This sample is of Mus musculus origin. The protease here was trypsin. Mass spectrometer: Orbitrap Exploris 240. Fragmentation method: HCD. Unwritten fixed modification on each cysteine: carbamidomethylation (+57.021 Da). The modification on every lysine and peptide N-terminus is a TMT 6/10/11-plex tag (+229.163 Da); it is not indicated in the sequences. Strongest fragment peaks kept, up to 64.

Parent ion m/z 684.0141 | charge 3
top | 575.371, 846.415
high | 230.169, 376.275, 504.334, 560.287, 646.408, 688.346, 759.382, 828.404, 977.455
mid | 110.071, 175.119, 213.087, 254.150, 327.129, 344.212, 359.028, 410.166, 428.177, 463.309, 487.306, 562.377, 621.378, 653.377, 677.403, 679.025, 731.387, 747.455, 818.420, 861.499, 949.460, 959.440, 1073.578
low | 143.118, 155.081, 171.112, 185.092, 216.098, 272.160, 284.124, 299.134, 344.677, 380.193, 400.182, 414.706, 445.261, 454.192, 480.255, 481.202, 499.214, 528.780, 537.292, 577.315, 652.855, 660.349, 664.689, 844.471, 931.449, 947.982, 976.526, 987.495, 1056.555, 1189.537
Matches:
1. NTDQASMPDNTAAQK [very high, 99%]
PTMs: only the fixed ones; Formula: C78[13C]8H142N22[15N]2O31S; Error: +0.1 ppm; Matched intensity: 78%; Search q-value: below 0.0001; Precursor neutral mass: 2049.020 Da
Ion assignments: 185.092 int. PD-CO; 213.087 int. PD; 216.098 int. NT; 230.169 tag ion; 327.129 int. PDN; 344.212 b1; 376.275 y1; 428.177 int. PDNT; 445.261 b2; 480.255 y7-NH3²⁺; 487.306 y2-NH3; 499.214 int. PDNTA; 504.334 y2; 528.780 y8-NH3²⁺; 537.292 y8²⁺; 560.287 b3; 575.371 y3; 646.408 y4; 660.349 a4; 688.346 b4; 731.387 a5; 747.455 y5; 759.382 b5; 818.420 a6; 828.404 b6-H2O; 844.471 y6-NH3; 846.415 b6; 861.499 y6; 949.460 a7; 959.440 b7-H2O; 976.526 y7; 977.455 b7; 1056.555 y8-NH3; 1073.578 y8; 1189.537 b9